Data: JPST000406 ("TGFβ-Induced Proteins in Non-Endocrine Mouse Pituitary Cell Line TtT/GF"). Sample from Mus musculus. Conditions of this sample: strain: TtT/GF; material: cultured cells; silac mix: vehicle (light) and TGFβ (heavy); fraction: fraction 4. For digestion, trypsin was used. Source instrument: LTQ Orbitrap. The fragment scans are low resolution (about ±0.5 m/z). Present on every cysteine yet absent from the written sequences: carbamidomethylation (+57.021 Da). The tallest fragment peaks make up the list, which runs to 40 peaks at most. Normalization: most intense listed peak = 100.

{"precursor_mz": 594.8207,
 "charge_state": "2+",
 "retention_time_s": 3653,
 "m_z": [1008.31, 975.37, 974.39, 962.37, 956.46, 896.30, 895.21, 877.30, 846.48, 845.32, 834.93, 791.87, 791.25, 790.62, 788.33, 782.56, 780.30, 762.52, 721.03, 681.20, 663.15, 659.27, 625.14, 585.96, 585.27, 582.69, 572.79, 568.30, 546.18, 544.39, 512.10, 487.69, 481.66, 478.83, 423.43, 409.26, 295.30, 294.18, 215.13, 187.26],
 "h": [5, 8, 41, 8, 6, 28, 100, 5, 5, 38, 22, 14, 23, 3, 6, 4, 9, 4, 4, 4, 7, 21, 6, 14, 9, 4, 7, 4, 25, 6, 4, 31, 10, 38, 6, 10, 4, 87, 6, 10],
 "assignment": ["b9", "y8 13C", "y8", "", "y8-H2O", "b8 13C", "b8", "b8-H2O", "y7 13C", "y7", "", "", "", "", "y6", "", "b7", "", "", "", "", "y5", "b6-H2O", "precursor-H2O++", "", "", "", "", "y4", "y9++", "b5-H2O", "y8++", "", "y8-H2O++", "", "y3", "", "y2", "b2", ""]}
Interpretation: TLEGELHDLR[Label:13C(6)], probability 99%
Mods: a heavy SILAC label on R10; Molecular formula: C44[13C]6H83N15O18; Mass error: +2.2 ppm; Intensity explained: 77%; Bond coverage: 9 of 9; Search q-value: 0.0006; Precursor neutral mass: 1187.627 Da